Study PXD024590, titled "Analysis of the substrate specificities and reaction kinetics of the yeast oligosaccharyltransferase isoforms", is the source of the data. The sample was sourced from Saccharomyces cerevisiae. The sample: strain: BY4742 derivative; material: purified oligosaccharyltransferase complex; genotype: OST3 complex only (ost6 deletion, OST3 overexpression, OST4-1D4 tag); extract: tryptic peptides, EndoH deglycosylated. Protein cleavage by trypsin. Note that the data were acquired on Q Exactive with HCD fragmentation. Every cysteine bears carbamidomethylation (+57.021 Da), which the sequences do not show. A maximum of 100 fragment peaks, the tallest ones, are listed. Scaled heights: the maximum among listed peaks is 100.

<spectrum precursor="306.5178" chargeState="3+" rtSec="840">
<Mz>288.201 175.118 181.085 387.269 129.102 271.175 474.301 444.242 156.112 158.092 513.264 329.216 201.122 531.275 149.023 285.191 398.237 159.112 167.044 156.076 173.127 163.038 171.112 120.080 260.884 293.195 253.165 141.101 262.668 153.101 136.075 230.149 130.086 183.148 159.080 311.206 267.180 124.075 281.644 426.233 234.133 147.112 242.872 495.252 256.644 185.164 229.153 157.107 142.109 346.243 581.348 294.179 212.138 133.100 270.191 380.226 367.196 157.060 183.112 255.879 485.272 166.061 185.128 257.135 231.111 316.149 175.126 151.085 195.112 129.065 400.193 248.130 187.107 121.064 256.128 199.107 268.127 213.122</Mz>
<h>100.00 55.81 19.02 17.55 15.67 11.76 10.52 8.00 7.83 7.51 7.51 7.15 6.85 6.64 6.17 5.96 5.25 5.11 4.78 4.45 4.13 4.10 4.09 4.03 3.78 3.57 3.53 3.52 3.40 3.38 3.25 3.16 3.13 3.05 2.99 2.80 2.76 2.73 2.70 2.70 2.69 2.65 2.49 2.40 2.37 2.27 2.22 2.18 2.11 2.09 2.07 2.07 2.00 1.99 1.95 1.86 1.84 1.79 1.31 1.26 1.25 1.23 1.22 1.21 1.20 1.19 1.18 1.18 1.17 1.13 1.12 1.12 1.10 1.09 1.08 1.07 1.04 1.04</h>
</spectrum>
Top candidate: KTVDSVIR
Posterior probability: 0.99
Modified residues: none | Chemical formula: C39H72N12O13 | Calculated monoisotopic mass: 916.5342 Da | Intensity explained: 61% | Cleavages seen: 6 of 7 | From protein: ER membrane protein complex subunit 1 (EMC1, P25574) | Protein positions: 377-384 | Precursor neutral mass: 916.532 Da | Order not shown by the fragments: K1-T2
Ion assignments: y1-H2O = 157.107 | y1-NH3 = 158.092 | internal SV-CO = 159.112 | internal TV-CO = 173.127 | y1 = 175.118 | internal TV-H2O = 183.112 | internal SV = 187.107 | internal TV = 201.122 | b2-H2O = 212.138 | b2-NH3 = 213.122 | b2 = 230.149 | b5-H2O 2+ = 257.135 | y2-H2O = 270.191 | y2-NH3 = 271.175 | y2 = 288.201 | b3-H2O = 311.206 | internal TVD = 316.149 | b3 = 329.216 | y3 = 387.269 | b4-H2O = 426.233 | b4 = 444.242 | y4 = 474.301 | b5-H2O = 513.264 | b5 = 531.275